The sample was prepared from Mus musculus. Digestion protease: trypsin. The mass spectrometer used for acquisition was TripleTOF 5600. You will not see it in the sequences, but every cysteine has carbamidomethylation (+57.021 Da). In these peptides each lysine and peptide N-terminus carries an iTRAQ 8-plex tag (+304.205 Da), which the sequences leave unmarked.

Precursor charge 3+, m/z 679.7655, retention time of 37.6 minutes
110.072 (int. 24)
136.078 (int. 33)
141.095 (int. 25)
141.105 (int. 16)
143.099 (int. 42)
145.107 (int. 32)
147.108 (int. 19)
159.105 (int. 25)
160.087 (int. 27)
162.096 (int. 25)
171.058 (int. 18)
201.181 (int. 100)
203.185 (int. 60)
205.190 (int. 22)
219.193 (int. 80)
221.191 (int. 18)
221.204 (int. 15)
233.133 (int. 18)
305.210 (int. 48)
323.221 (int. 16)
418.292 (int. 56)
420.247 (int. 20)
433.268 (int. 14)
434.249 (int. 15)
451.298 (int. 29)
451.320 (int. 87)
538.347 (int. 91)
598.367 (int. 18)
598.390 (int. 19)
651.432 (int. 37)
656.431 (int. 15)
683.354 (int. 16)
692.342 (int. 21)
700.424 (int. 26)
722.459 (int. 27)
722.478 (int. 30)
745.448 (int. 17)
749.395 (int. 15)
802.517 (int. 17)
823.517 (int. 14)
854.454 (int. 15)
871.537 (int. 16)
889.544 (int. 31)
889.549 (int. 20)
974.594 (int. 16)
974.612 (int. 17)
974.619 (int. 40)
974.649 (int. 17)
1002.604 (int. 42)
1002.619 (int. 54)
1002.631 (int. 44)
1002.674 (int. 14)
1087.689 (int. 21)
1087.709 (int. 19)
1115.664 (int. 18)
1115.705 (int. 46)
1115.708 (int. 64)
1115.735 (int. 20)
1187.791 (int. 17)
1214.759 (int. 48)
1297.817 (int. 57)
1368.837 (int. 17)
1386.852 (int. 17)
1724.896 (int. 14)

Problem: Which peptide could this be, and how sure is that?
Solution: IRVESLLVTAISK
Posterior probability: 0.99

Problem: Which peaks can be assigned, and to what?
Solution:
m/z 305.21: tag ion
m/z 418.29: b1
m/z 451.32: y1
m/z 538.35: y2
m/z 651.43: y3
m/z 656.43: b3-NH3
m/z 722.48: y4
m/z 802.52: b4
m/z 823.52: y5
m/z 871.54: b5-H2O
m/z 889.54: b5
m/z 1002.62: b6
m/z 1087.71: a7
m/z 1115.71: b7
m/z 1214.76: b8
m/z 1297.82: b9-H2O
m/z 1368.84: b10-H2O
m/z 1386.85: b10

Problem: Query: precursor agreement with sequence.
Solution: The error is -3.5 ppm relative to the theoretical m/z of 679.7679.

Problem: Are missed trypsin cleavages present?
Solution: Count: 1. Location: after R2.

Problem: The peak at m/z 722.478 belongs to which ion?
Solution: The ion at m/z 722.478 is y4, corresponding to the last 4 residues (AISK), charge 1+.